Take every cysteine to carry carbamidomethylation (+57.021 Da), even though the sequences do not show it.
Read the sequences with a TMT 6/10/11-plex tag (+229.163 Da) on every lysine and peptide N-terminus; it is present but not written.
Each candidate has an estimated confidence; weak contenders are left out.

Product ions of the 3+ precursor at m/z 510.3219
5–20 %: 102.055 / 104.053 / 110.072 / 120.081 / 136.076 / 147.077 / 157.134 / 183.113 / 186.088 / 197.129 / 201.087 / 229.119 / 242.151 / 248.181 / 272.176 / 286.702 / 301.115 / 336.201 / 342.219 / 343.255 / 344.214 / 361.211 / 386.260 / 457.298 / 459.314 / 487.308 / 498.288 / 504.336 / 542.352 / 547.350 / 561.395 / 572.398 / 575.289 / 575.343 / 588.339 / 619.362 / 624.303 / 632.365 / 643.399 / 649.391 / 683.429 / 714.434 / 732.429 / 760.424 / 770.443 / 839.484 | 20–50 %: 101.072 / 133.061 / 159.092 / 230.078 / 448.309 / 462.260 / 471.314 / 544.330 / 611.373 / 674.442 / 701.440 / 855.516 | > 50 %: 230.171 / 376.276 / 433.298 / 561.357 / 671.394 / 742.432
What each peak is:
mz,ion
376.276,y1
433.298,y2
561.357,y3
674.442,y4
343.255,b1
471.314,b2
542.352,b3
671.394,b4
742.432,b5
855.516,b6
544.330,y3-NH3
643.399,a4
714.434,a5
101.072,immonium Q
102.055,immonium E
230.171,cleaved tag
Leading candidate: LQAEAILQGK
Certainty: 99%
Mods: only the fixed ones | Formula: C63[13C]8H123N15[15N]2O19 | Monoisotopic mass: 1527.9390 Da | Precursor error: +3.2 ppm | Matched intensity: 51% | Backbone bonds with an ion: 9 of 9 | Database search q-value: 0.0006 | Species: Oreochromis niloticus | Measured neutral mass: 1527.944 Da

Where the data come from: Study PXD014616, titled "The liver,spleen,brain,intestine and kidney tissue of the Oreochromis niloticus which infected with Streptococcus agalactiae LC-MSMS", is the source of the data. Sample origin: Oreochromis niloticus niloticus. Tissue lysis in urea/SDS, reduction, alkylation, trypsin digestion, TMT labelling, pooling, high-pH reversed-phase fractionation, then nanoLC C18 with Q Exactive MS/MS (m/z 350-1300). Conditions of this sample: fraction: 5. Digestion enzyme: trypsin. Setup: Q Exactive, HCD.